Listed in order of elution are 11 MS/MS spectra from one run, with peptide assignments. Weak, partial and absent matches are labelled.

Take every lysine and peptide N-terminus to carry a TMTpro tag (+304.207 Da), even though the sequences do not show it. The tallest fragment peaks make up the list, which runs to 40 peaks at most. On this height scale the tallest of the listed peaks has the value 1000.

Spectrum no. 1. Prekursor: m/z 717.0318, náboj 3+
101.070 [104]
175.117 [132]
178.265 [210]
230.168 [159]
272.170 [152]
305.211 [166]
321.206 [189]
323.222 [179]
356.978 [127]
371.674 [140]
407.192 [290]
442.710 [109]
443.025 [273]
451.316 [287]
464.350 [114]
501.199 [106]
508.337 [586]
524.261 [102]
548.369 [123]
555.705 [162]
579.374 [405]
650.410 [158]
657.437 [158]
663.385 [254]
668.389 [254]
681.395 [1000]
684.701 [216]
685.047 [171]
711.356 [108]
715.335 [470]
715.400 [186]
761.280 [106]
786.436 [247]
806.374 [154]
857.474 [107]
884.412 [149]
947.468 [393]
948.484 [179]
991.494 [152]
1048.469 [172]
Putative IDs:
1) S[Phospho]AAQAAAQTNSNAAGK (confidence 0.75)
2) none of these (confidence 0.25)
What each peak is: 451.32 [y1+]; 508.34 [y2+]; 579.37 [y3+]; 650.41 [y4+]; 884.41 [b6+]; 715.40 [b5-H3PO4+]; 786.44 [b6-H3PO4+]; 857.47 [b7-H3PO4+]; 711.36 [prec-NH3+++]; 101.07 [imm. Q]; 305.21 [cleaved tag]

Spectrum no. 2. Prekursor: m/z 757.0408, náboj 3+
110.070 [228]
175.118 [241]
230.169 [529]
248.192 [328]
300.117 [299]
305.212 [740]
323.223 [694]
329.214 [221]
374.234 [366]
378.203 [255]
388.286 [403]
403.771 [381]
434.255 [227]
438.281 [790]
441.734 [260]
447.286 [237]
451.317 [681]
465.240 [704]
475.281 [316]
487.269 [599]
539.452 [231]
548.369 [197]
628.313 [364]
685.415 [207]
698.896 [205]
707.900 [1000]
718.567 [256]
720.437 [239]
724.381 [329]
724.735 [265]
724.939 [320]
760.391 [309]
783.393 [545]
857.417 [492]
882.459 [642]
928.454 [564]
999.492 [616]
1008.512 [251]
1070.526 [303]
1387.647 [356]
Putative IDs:
1) TS[Phospho]PLVSETAAATQGHTASR (confidence 0.90)
2) T[Phospho]SPLVSETAAATQGHTASR (confidence 0.05)
Positional isomers that this scan does not fully resolve.
Mass error: -2.9 ppm | Explained intensity: 37% | Bond coverage: 8 of 18
What each peak is, taking the likeliest candidate: 175.12 [y1+]; 628.31 [y6+]; 857.42 [y8+]; 928.45 [y9+]; 999.49 [y10+]; 1070.53 [y11+]; 1387.65 [y14+]; 783.39 [b4+]; 882.46 [b5+]; 475.28 [b2-H3PO4+]; 685.42 [b4-H3PO4+]; 724.38 [prec-H3PO4+++]; 110.07 [imm. H]; 305.21 [cleaved tag]

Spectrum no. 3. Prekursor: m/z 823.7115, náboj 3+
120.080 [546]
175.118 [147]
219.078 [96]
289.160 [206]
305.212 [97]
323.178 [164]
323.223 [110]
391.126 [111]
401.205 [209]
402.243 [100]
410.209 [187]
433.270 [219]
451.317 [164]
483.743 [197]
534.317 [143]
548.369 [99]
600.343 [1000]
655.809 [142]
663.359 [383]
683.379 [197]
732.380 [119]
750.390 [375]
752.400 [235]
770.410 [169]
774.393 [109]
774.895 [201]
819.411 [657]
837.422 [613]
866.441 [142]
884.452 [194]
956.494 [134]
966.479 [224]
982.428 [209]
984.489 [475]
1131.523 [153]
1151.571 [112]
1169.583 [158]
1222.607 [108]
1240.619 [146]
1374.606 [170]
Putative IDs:
1) QTESSFM[Oxidation]AGDINST[Phospho]PTLNR (confidence 0.98)
Mass error: -3.6 ppm | Explained intensity: 76% | Bond coverage: 13 of 18
What each peak is: 175.12 [y1+]; 289.16 [y2+]; 402.24 [y3+]; 600.34 [y5+]; 982.43 [y8+]; 433.27 [b1+]; 534.32 [b2+]; 663.36 [b3+]; 750.39 [b4+]; 837.42 [b5+]; 984.49 [b6+]; 1131.52 [b7+]; 1374.61 [b10+]; 683.38 [y6-H3PO4+]; 770.41 [y7-H3PO4+]; 884.45 [y8-H3PO4+]; 1169.58 [y11-H3PO4+]; 1240.62 [y12-H3PO4+]; 732.38 [b4-H2O+]; 819.41 [b5-H2O+]; 966.48 [b6-H2O+]; 956.49 [a6+]; 219.08 [M[Oxidation]A internal]; 391.13 [M[Oxidation]AGD internal]; 120.08 [imm. F]; 305.21 [cleaved tag]

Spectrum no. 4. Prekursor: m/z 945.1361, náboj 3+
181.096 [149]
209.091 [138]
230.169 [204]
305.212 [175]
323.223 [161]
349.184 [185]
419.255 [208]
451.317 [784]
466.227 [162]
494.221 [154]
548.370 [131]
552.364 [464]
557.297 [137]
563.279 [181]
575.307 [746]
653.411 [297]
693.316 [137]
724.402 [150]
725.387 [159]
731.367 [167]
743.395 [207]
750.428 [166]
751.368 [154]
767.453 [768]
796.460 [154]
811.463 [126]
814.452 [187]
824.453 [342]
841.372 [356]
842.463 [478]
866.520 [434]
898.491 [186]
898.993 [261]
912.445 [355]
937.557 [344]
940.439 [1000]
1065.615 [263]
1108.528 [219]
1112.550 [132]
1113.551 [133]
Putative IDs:
1) NSS[Phospho]PAVPAPT[Phospho]PEGVQAVNTTK (confidence 0.85)
2) NS[Phospho]SPAVPAPT[Phospho]PEGVQAVNTTK (confidence 0.15)
Positional isomers that this scan does not fully resolve.
Mass error: -3.3 ppm | Explained intensity: 72% | Bond coverage: 12 of 20
What each peak is, taking the likeliest candidate: 451.32 [y1+]; 552.36 [y2+]; 653.41 [y3+]; 767.45 [y4+]; 866.52 [y5+]; 937.56 [y6+]; 1065.62 [y7+]; 724.40 [y11++]; 419.26 [b1+]; 841.37 [b5+]; 940.44 [b6+]; 1108.53 [b8+]; 750.43 [y4-NH3+]; 814.45 [y13-H3PO4++]; 898.49 [y15-H3PO4++]; 575.31 [b3-H3PO4+]; 743.40 [b5-H3PO4+]; 842.46 [b6-H3PO4+]; 912.45 [a6+]; 305.21 [cleaved tag]; 898.99 [y15-H3PO4++ iso1]

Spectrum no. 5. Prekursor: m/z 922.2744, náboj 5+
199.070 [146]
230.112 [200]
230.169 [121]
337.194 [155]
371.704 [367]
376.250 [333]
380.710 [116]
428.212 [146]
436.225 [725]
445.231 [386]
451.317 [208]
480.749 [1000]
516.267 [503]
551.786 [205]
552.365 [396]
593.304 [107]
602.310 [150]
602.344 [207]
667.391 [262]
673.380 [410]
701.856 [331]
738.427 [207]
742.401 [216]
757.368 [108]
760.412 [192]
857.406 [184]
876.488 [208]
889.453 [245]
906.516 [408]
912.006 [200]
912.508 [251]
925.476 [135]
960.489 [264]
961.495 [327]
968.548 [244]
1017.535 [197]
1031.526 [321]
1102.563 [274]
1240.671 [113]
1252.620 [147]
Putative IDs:
1) APEASEAAATQASPTTQLSETQVLATENKS[Phospho]PAADTK (confidence 0.75)
2) APEASEAAATQASPTTQLSETQVLAT[Phospho]ENKSPAADTK (confidence 0.10)
3) none of these (confidence 0.15)
Positional isomers that this scan does not fully resolve.
What each peak is, taking the likeliest candidate: 451.32 [y1+]; 552.37 [y2+]; 667.39 [y3+]; 738.43 [y4+]; 906.52 [y6+]; 925.48 [y11++]; 1017.54 [y13++]; 376.25 [b1+]; 602.34 [b3+]; 673.38 [b4+]; 760.41 [b5+]; 889.45 [b6+]; 960.49 [b7+]; 1031.53 [b8+]; 1102.56 [b9+]; 876.49 [y11-H3PO4++]; 912.01 [y12-H3PO4++]; 968.55 [y13-H3PO4++]; 1240.67 [y18-H3PO4++]; 742.40 [b5-H2O+]; 230.11 [TQ internal]; 428.21 [PTTQ internal]; 912.51 [y12-H3PO4++ iso1]

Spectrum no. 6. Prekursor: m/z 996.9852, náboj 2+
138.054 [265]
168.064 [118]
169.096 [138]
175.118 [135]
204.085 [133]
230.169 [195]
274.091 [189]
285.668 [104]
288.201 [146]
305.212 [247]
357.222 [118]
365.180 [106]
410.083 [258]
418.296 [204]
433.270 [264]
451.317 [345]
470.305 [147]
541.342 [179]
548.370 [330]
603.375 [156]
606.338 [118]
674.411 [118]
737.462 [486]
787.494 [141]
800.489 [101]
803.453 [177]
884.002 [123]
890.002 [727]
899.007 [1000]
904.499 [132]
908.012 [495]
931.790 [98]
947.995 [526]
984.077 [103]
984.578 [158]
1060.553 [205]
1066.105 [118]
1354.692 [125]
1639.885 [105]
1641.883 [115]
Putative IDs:
1) QGLAETSS[Phospho]PVAIS[Phospho]LR (confidence 0.85)
2) QGLAETS[Phospho]SPVAIS[Phospho]LR (confidence 0.10)
Positional isomers that this scan does not fully resolve.
Mass error: -4.8 ppm | Explained intensity: 34% | Bond coverage: 7 of 14
What each peak is, taking the likeliest candidate: 175.12 [y1+]; 288.20 [y2+]; 433.27 [b1+]; 603.38 [b3+]; 674.41 [b4+]; 803.45 [b5+]; 904.50 [b6+]; 357.22 [y3-H3PO4+]; 470.31 [y4-H3PO4+]; 541.34 [y5-H3PO4+]; 737.46 [y7-H3PO4+]; 1060.55 [b8-H3PO4+]; 948.00 [prec-H3PO4++]; 305.21 [cleaved tag]

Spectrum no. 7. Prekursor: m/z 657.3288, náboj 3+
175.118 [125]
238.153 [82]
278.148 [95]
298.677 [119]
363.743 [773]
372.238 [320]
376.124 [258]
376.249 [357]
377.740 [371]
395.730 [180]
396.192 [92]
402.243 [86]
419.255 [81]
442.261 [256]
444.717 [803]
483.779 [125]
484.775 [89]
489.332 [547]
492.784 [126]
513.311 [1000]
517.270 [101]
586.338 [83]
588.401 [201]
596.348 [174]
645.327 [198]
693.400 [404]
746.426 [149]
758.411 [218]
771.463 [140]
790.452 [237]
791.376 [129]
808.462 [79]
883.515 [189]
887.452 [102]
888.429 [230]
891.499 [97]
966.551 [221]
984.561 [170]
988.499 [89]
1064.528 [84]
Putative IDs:
1) ALVS[Phospho]PETPPT[Phospho]PGALR (confidence 0.80)
2) none of these (confidence 0.20)
What each peak is: 175.12 [y1+]; 513.31 [y5+]; 791.38 [y7+]; 396.19 [y7++]; 888.43 [y8+]; 444.72 [y8++]; 376.25 [b1+]; 489.33 [b2+]; 588.40 [b3+]; 596.35 [y6-H3PO4+]; 298.68 [y6-H3PO4++]; 693.40 [y7-H3PO4+]; 790.45 [y8-H3PO4+]; 395.73 [y8-H3PO4++]; 891.50 [y9-H3PO4+]; 883.52 [b6-H3PO4+]; 984.56 [b7-H3PO4+]; 1064.53 [b7-H2O+]; 376.12 [PPT[Phospho] internal]

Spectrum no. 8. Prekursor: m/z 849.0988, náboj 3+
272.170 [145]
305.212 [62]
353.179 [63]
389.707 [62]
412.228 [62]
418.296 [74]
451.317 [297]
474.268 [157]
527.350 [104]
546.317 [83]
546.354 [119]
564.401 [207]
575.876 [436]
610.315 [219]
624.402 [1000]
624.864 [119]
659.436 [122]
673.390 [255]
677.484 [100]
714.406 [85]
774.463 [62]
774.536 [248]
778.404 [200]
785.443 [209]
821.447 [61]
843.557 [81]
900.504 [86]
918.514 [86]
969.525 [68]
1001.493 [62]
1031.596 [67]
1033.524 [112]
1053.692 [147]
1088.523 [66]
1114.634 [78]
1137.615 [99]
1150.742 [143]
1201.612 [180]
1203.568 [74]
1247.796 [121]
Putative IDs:
1) LQLDGSLTLNSSSSSLQAS[Phospho]PR (confidence 0.90)
Mass error: -0.4 ppm | Explained intensity: 18% | Bond coverage: 7 of 20
What each peak is: 272.17 [y2+]; 418.30 [b1+]; 546.35 [b2+]; 659.44 [b3+]; 774.46 [b4+]; 918.51 [b6+]; 1031.60 [b7+]; 412.23 [y4-H3PO4+]; 1001.49 [y10-H3PO4+]; 1088.52 [y11-H3PO4+]; 900.50 [b6-H2O+]; 1114.63 [b8-H2O+]; 305.21 [cleaved tag]

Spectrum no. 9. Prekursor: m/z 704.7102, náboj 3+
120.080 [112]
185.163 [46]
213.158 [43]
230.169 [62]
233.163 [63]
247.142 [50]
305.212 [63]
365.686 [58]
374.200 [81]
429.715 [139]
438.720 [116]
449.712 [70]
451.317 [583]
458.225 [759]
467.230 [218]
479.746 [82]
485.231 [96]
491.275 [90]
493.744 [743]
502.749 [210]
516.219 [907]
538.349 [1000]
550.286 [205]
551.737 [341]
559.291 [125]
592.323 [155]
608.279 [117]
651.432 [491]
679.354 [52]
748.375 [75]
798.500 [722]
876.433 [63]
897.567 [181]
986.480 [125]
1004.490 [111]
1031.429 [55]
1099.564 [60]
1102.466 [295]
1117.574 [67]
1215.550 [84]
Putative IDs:
1) ADTSS[Phospho]QGALVFLSK (confidence 0.90)
2) ADTS[Phospho]SQGALVFLSK (confidence 0.05)
Positional isomers that this scan does not fully resolve.
Mass error: -3.5 ppm | Explained intensity: 49% | Bond coverage: 10 of 13
What each peak is, taking the likeliest candidate: 451.32 [y1+]; 538.35 [y2+]; 651.43 [y3+]; 798.50 [y4+]; 897.57 [y5+]; 491.28 [b2+]; 592.32 [b3+]; 679.35 [b4+]; 1031.43 [b7+]; 1102.47 [b8+]; 1215.55 [b9+]; 748.38 [b5-H3PO4+]; 876.43 [b6-H3PO4+]; 1004.49 [b8-H3PO4+]; 1117.57 [b9-H3PO4+]; 185.16 [LV-CO internal]; 213.16 [LV internal]; 247.14 [VF internal]; 120.08 [imm. F]; 305.21 [cleaved tag]

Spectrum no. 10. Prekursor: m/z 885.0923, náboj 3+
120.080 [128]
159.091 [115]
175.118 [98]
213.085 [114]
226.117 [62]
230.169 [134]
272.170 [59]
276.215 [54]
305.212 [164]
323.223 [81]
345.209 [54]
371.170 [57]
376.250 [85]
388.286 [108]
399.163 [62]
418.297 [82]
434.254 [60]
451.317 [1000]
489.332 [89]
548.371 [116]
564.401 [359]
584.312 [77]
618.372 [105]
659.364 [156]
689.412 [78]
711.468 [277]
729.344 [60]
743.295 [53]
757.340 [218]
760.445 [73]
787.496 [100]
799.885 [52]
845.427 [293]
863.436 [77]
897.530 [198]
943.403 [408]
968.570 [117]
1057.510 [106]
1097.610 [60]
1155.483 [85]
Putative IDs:
1) ES[Phospho]GVGEPDWSGAEAGEFLK (confidence 0.98)
Mass error: -2.1 ppm | Explained intensity: 70% | Bond coverage: 10 of 18
What each peak is: 451.32 [y1+]; 564.40 [y2+]; 711.47 [y3+]; 897.53 [y5+]; 968.57 [y6+]; 1097.61 [y7+]; 434.25 [b1+]; 757.34 [b4+]; 943.40 [b6+]; 1155.48 [b8+]; 659.36 [b4-H3PO4+]; 845.43 [b6-H3PO4+]; 1057.51 [b8-H3PO4+]; 729.34 [a4+]; 213.09 [PD internal]; 399.16 [PDW internal]; 120.08 [imm. F]; 159.09 [imm. W]; 305.21 [cleaved tag]

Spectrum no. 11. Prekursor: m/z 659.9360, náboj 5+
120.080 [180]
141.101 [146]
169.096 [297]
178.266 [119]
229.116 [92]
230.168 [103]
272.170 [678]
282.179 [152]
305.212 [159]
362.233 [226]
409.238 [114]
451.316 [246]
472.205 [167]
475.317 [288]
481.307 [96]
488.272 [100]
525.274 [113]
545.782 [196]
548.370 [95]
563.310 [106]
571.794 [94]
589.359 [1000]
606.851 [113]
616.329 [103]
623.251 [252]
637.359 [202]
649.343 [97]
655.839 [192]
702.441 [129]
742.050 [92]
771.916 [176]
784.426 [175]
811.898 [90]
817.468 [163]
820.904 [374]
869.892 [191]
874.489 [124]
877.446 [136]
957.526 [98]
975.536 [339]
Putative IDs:
1) GLNLDGTPALSTLGGFS[Phospho]PASKPSS[Phospho]PR (confidence 0.90)
2) GLNLDGTPALSTLGGFS[Phospho]PASKPS[Phospho]SPR (confidence 0.05)
Positional isomers that this scan does not fully resolve.
Mass error: -3.4 ppm | Explained intensity: 71% | Bond coverage: 12 of 25
What each peak is, taking the likeliest candidate: 272.17 [y2+]; 623.25 [y5+]; 571.79 [y7++]; 655.84 [y9++]; 869.89 [y13++]; 362.23 [b1+]; 475.32 [b2+]; 589.36 [b3+]; 702.44 [b4+]; 817.47 [b5+]; 874.49 [b6+]; 975.54 [b7+]; 525.27 [y5-H3PO4+]; 606.85 [y9-H3PO4++]; 820.90 [y13-H3PO4++]; 877.45 [y14-H3PO4++]; 957.53 [b7-H2O+]; 141.10 [PA-CO internal]; 169.10 [PA internal]; 229.12 [LD internal]; 282.18 [PAL internal]; 120.08 [imm. F]; 305.21 [cleaved tag]

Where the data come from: Phosphoproteomics runs (pSer/pThr/pTyr) of TMT-labelled multiplexed samples, acquired in several TMT batches, each fractionated before LC-MS. Sample conditions: fraction: 5. Protein digestion was performed with trypsin. Fragmentation: HCD.